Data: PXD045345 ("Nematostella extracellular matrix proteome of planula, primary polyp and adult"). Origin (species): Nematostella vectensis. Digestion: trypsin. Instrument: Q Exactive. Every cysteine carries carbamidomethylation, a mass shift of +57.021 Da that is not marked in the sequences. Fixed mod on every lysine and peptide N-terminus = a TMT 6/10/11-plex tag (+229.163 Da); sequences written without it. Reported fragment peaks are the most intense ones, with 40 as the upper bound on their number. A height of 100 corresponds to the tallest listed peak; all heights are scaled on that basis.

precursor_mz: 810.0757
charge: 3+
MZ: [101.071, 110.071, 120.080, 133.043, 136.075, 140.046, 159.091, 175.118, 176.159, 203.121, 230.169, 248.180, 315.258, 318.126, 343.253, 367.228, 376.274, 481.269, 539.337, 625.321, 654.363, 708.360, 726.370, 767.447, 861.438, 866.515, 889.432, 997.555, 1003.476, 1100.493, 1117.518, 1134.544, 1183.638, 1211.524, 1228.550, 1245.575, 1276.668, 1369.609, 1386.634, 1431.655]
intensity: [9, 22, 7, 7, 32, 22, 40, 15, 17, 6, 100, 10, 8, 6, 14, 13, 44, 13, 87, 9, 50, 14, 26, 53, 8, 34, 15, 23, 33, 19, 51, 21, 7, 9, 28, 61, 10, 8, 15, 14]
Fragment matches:
  376.274 y1 +K
  539.337 y2 +Y
  654.363 y3 +D
  767.447 y4 +L
  866.515 y5 +V
  997.555 y6 +M
  1183.638 y7 +W
  367.228 b1 +H
  481.269 b2 +N
  625.321 b4 +SG
  726.370 b5 +T
  889.432 b6 +Y
  1003.476 b7 +N
  1117.518 b8 +N
  1245.575 b9 +Q
  1431.655 b10 +W
  708.360 b5-H2O
  1100.493 b8-NH3
  1228.550 b9-NH3
  861.438 a6
  318.126 internal WM
  101.071 Imm-Q
  110.071 Imm-H
  136.075 Imm-Y
  159.091 Imm-W
  230.169 cleaved tag
Candidates:
1. HNSGTYNNQWMVLDYK | almost certain, 99%
Mass error: +0.2 ppm; Matched intensity: 83%; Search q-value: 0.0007; From protein: Phospholipase B-like (NEMVEDRAFT_v1g167825, A7S8R6); Protein positions: 298-313; Organism: Nematostella vectensis; Stretches of unproven order: S3-G4